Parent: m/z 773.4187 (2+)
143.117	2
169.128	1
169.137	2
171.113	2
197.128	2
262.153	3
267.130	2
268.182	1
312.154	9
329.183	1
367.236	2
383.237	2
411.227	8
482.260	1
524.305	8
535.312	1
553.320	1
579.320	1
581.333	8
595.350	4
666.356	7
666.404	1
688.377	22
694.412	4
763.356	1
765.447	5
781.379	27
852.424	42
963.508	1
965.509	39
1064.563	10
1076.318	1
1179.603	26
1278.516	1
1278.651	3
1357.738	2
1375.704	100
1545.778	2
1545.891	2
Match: GLPVDVLAN[Deamidated]SFGISR (confidence 99%)
PTMs: deamidation on N9
Monoisotopic mass: 1544.8199 Da
Share of listed intensity explained: 90%
Backbone bonds with an ion: 10 of 14
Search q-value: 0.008
Neutral mass: 1544.823 Da
Order not fixed by the main ion series: G1-L2, F11-I13, S14-R15
What each peak is:
1375.704	y13
852.424	y8
965.509	y9
781.379	y7
1179.603	y11
688.377	y13(2+)
1064.563	y10
312.154	int. PVD
581.333	b6
524.305	int. PVDVL
666.356	y6
765.447	b8
694.412	b7
1278.651	y12
262.153	y2
197.128	int. PV
1357.738	y13-18
171.113	b2
367.236	b4
143.117	a2
482.260	b5
579.320	y5

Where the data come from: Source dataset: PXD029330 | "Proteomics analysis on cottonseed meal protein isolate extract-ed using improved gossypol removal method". The sample comes from Gossypium hirsutum. Sample conditions: material: cottonseed meal protein isolate; treatment: gossypol removal (phosphoric acid in ethanol). The protease here was trypsin. These spectra were measured on TripleTOF 6600.